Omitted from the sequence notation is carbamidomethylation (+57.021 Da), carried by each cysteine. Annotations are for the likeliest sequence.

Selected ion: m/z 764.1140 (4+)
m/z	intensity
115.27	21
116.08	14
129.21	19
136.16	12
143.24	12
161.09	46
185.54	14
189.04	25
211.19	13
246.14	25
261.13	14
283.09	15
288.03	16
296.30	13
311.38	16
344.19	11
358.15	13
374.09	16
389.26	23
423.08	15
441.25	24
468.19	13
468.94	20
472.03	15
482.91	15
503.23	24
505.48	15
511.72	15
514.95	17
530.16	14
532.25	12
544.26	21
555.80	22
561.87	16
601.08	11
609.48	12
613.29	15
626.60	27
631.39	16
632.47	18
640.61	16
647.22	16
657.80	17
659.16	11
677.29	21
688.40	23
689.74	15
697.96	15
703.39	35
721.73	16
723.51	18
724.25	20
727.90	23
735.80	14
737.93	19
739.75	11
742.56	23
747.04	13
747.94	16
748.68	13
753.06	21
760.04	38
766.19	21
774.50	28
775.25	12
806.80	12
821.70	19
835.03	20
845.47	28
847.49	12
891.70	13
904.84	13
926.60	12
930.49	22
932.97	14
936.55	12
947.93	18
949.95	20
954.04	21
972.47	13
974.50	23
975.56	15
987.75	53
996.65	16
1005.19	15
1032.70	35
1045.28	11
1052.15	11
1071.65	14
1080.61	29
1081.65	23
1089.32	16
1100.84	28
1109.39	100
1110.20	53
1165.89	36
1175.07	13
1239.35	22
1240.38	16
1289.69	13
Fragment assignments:
723.51: y6
987.75: y16^2
1052.15: y17^2 +E
1239.35: y21^2
1289.69: y22^2 +T
189.04: b2 +ST
724.25: b7
161.09: a2
1080.61: y18^2 or b11
1109.39: y19^2 or b20^2
1165.89: y20^2 or b21^2
760.04: prec-18^4
136.16: immonium Y
Best candidate: STN(+0.98)GDTFLGGEDFDNRVVEYLTAEFKK (75%); or STNGDTFLGGEDFDN(+0.98)RVVEYLTAEFKK (10%)
Protein: Chaperone protein DnaK (dnaK, A9W6R7)
Residues: 215-241
Taxon: Methylorubrum extorquens

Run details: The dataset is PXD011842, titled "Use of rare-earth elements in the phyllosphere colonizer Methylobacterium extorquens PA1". The sample under study is from Methylorubrum extorquens PA1. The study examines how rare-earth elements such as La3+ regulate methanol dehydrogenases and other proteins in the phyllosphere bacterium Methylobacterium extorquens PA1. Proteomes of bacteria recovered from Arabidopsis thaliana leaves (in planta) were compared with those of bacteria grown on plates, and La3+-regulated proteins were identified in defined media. The sample: strain: PA1; material: bacterial cells. The digestion used trypsin. Measured on Orbitrap Fusion (HCD). Expect fragment mass errors of up to 0.5 m/z.